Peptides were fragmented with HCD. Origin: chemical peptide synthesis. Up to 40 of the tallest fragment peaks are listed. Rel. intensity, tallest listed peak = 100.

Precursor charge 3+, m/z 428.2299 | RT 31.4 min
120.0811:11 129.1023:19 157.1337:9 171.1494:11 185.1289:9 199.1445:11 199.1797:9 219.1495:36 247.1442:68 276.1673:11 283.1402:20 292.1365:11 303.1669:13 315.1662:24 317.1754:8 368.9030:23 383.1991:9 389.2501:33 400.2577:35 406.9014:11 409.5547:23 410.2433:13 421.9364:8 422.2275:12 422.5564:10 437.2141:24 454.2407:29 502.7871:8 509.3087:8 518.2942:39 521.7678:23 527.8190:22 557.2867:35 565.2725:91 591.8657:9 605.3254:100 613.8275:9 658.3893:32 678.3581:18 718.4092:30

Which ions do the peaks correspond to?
[(605.3254, "y5+"), (565.2725, "b5+"), (518.2942, "y4+"), (389.2501, "y3+"), (718.4092, "y6+"), (437.2141, "b4+"), (283.1402, "b5++"), (678.3581, "b6+"), (303.1669, "y5++"), (422.2275, "prec-H2O+++"), (276.1673, "y2+"), (422.5564, "prec-NH3+++"), (383.1991, "b7++")]

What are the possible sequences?
#1 HADLQISELTR, probability 0.99

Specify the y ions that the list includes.
y2, y3, y4, y5 and y6.

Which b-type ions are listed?
b4, b5, b6 and b7.